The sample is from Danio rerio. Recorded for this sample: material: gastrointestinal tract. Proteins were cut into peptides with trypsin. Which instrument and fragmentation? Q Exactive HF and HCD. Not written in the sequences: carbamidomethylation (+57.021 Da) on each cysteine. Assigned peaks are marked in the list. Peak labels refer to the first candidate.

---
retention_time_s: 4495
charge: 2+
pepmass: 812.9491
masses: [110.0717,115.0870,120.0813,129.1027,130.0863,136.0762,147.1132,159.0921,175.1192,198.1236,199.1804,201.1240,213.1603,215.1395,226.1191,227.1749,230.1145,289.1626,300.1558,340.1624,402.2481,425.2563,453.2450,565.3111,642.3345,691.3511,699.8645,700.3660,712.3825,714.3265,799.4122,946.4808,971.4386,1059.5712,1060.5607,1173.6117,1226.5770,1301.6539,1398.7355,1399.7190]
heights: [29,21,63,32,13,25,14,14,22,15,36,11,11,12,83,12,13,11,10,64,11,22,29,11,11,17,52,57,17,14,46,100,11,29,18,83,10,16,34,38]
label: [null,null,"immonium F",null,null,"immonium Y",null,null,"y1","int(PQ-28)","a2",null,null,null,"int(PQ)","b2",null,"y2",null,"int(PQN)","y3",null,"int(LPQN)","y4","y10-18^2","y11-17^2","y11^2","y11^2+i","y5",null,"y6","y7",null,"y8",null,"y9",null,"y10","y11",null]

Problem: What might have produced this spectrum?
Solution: ILPQNIFSFYINR, 99%